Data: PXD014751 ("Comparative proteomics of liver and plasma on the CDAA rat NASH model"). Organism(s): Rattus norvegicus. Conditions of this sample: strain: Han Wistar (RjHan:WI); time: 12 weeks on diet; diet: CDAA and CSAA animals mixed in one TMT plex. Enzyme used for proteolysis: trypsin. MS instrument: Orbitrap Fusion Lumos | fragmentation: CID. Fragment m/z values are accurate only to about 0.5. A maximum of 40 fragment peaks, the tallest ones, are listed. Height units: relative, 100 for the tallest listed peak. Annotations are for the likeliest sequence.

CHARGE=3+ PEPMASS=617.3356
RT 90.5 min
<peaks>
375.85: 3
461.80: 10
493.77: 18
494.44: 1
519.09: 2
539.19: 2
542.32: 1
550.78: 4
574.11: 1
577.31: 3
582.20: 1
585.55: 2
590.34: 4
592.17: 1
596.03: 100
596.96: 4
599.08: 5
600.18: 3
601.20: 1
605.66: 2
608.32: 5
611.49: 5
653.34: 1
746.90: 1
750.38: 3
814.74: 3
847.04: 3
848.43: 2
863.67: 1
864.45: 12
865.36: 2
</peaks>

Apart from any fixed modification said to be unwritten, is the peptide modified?
Yes: a TMT 6/10/11-plex tag on the N-terminus, oxidation on M4 and a TMT 6/10/11-plex tag on K11.

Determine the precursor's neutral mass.
M = (m/z − 1.00728) × 3 = 1848.985 Da.

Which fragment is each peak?
| m/z | ion |
|---|---|
| 750.38 | y4 |
| 375.85 | y4(2+) |
| 864.45 | y5 |
| 493.77 | b6(2+) |
| 550.78 | b7(2+) |
| 590.34 | b8-18(2+) |
| 865.36 | y5 isotope |

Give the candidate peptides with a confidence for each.
(tmt)-QRPM(ox)IDNPNYK(tmt) (firm)